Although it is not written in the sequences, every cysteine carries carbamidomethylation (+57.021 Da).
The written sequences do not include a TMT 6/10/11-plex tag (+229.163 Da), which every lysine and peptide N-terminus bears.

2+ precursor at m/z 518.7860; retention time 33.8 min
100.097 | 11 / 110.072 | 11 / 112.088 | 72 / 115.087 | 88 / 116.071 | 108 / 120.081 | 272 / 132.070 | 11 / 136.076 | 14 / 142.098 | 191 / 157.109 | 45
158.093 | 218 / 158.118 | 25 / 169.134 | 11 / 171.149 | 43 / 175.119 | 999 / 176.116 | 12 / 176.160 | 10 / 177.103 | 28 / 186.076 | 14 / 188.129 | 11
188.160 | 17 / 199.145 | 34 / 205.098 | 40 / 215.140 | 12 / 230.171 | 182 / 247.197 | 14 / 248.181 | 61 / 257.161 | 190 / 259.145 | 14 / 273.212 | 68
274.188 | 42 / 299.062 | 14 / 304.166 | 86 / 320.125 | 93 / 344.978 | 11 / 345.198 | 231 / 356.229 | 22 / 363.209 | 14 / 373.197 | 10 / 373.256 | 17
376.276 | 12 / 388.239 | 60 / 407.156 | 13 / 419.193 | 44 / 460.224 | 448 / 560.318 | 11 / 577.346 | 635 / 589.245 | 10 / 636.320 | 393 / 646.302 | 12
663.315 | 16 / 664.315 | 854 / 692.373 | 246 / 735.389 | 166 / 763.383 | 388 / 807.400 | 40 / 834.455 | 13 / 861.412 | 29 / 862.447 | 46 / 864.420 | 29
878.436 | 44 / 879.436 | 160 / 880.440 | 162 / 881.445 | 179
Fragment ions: 175.12 y1, 664.32 b4, 577.35 y5, 460.22 b2, 636.32 a4, 763.38 b5, 120.08 imm(F), 692.37 y6, 345.20 b1, 158.09 y1-NH3, 257.16 y2-NH3, 230.17 whole tag, 735.39 a5, 320.13 internal DGF, 304.17 internal GFV, 112.09 imm(R-NH3), 862.45 b6, 157.11 y1-H2O, 419.19 internal DGFV, 171.15 internal VV-CO, 274.19 y2, 205.10 internal GF, 199.15 internal VV, 177.10 internal GF-CO, 356.23 y3-NH3, 373.26 y3, 834.46 a6, 646.30 b4-H2O, 560.32 y5-NH3
Call: DDGFVVR
Probability: 0.95
Could also be: n/a
Formula: C43[13C]4H74N11[15N]O14 | Explained intensity: 80% | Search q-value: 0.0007 | Protein match: E3 ubiquitin-protein ligase MYCBP2 (Mycbp2, Q7TPH6) | Species: Mus musculus | Residues whose order the peaks leave open: G3-F4

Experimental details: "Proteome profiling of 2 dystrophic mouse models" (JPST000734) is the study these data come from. organism=Mus musculus. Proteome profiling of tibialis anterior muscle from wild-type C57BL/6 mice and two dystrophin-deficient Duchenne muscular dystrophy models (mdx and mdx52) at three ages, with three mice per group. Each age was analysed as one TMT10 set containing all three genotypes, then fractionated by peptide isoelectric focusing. The sample: strain: C57BL/6 background; material: tibialis anterior muscle; health: mixed: healthy and Duchenne muscular dystrophy models; multiplexed genotypes: wild type, mdx, mdx52 (3 mice each); fraction: IEF fraction 17. The protein sample was treated with trypsin for digestion. The mass spectrometer used was Q Exactive, with HCD as the fragmentation method.